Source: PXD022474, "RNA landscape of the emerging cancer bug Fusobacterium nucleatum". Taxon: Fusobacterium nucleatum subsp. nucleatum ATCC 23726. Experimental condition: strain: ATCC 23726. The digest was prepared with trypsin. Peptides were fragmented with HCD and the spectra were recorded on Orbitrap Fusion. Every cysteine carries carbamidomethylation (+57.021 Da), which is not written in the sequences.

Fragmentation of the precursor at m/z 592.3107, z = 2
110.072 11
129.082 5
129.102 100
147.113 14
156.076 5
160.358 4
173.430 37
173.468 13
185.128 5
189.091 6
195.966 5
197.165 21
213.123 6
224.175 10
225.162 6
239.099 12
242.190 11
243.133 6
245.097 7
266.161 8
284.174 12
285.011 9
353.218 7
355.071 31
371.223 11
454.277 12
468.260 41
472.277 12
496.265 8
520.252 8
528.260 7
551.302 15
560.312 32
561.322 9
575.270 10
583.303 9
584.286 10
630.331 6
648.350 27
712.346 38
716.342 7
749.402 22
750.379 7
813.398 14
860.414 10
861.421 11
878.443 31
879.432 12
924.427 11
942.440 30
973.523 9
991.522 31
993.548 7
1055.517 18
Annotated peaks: {"y(1)": 147.113, "y(2)": 284.174, "y(4)": 468.260, "y(6)": 712.346, "y(7)": 813.398, "y(8)": 942.440, "y(9)": 1055.517, "y(9)++": 528.260, "b(2)": 242.190, "b(3)": 371.223, "b(4)": 472.277, "y(1)-H2O": 129.102, "y(2)-H2O": 266.161, "y(6)-CH4SO": 648.350, "y(8)-CH4SO": 878.443, "y(8)-H2O": 924.427, "y(9)-CH4SO": 991.522, "y(9)-CH4SO++": 496.265, "b(2)-H2O": 224.175, "b(2)-NH3": 225.162, "b(3)-H2O": 353.218, "precursor-CH4SO++": 560.312, "precursor-H2O++": 583.303, "Imm-H": 110.072}
ID: KLETPM(+15.99)PSHK
Confidence in the match: 99%
Formula: C51H86N14O16S
Calculated monoisotopic mass: 1182.6067 Da
Matched intensity: 60%
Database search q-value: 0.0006
Protein's organism: Fusobacterium nucleatum
Measured neutral mass: 1182.607 Da